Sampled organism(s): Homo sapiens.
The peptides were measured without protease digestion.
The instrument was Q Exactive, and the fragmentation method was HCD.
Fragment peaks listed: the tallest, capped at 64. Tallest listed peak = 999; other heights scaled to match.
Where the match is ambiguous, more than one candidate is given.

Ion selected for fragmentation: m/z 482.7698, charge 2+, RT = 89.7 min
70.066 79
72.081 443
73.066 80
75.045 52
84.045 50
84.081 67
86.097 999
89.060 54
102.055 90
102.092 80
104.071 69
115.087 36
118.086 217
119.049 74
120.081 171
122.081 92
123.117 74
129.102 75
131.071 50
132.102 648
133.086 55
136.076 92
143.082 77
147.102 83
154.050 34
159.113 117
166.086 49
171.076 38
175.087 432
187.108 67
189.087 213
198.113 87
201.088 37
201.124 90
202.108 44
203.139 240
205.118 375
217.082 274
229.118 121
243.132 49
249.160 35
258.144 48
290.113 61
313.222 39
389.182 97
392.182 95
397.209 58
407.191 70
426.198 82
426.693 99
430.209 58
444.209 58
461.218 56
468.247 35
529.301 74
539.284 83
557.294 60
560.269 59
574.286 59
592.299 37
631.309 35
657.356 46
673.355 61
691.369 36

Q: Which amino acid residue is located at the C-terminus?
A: Residue: leucine or isoleucine (L/I).

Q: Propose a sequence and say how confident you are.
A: VEYISVAAL
Est. probability: 99%
Other candidates: none

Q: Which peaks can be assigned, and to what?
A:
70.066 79 unassigned
72.081 443 imm. V
73.066 80 unassigned
75.045 52 unassigned
84.045 50 imm. E-H2O
84.081 67 unassigned
86.097 999 imm. L/I
89.060 54 unassigned
102.055 90 imm. E
102.092 80 unassigned
104.071 69 unassigned
115.087 36 unassigned
118.086 217 unassigned
119.049 74 unassigned
120.081 171 unassigned
122.081 92 unassigned
123.117 74 unassigned
129.102 75 unassigned
131.071 50 unassigned
132.102 648 y1+
133.086 55 unassigned
136.076 92 imm. Y
143.082 77 unassigned
147.102 83 unassigned
154.050 34 unassigned
159.113 117 unassigned
166.086 49 unassigned
171.076 38 unassigned
175.087 432 unassigned
187.108 67 unassigned
189.087 213 unassigned
198.113 87 unassigned
201.088 37 unassigned
201.124 90 a2+
202.108 44 unassigned
203.139 240 y2+
205.118 375 unassigned
217.082 274 unassigned
229.118 121 b2+
243.132 49 unassigned
249.160 35 unassigned
258.144 48 internal-SVA
290.113 61 unassigned
313.222 39 unassigned
389.182 97 unassigned
392.182 95 b3+
397.209 58 unassigned
407.191 70 unassigned
426.198 82 unassigned
426.693 99 unassigned
430.209 58 unassigned
444.209 58 unassigned
461.218 56 unassigned
468.247 35 unassigned
529.301 74 unassigned
539.284 83 unassigned
557.294 60 unassigned
560.269 59 unassigned
574.286 59 b5-H2O+
592.299 37 b5+
631.309 35 unassigned
657.356 46 unassigned
673.355 61 b6-H2O+
691.369 36 b6+